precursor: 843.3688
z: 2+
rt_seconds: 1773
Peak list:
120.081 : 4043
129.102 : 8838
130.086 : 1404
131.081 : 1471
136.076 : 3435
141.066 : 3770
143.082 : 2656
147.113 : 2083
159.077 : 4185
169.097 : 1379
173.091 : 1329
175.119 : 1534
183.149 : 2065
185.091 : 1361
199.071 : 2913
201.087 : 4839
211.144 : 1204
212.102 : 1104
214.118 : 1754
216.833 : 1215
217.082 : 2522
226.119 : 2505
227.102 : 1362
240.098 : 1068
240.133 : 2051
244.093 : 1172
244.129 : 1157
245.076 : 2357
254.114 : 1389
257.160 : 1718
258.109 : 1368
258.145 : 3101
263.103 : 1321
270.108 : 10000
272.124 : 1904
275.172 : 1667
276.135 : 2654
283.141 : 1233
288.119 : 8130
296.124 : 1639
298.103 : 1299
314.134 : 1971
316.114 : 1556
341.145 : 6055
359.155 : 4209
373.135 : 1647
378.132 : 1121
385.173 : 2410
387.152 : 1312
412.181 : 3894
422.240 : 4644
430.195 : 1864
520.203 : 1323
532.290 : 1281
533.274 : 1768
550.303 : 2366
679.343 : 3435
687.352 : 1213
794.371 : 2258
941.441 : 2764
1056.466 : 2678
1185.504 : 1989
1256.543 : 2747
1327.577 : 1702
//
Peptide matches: {"ASEAAAEDFDEQFQK": "almost certain, 99%"}
Chemical formula: C72H104N18O29
Calculated monoisotopic mass: 1684.7217 Da
Bond coverage: 13 of 14
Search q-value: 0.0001
Measured neutral mass: 1684.723 Da
Termini: one end was not made by the enzyme
Peaks accounted for:
ion	m/z
imm F	120.081
y1-H2O	129.102
y1-NH3	130.086
a2	131.081
b2-H2O	141.066
int. AA	143.082
y1	147.113
b2	159.077
int. EA-CO	173.091
int. SE-H2O	199.071
int. EA	201.087
int. AAA	214.118
int. SE	217.082
int. EQ-H2O	240.098
int. ED	245.076
int. EAA-H2O	254.114
y2-H2O	257.160
int. EQ	258.109
y2-NH3	258.145
int. DF	263.103
b3-H2O	270.108
int. EAA	272.124
y2	275.172
int. QF	276.135
b3	288.119
int. AED-H2O	298.103
int. AED	316.114
b4-H2O	341.145
b4	359.155
int. DEQ	373.135
int. DFD	378.132
int. AAED	387.152
b5-H2O	412.181
y3	422.240
b5	430.195
int. FDEQ	520.203
y4-H2O	532.290
y4-NH3	533.274
y4	550.303
y5	679.343
y6	794.371
y7	941.441
y8	1056.466
y9	1185.504
y10	1256.543
y11	1327.577

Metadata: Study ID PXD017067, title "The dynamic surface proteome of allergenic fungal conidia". Live conidia washed in ammonium bicarbonate, shaved with trypsin for 5 min, filtered and dried; secreted proteins purified by C4 SPE and digested. Nano-RSLC C18 reversed-phase, Q Exactive Plus/HF, positive mode, Top10 DDA with HCD. Sample conditions: organism: Alternaria alternata; material: resting conidia. The proteins were cleaved with trypsin.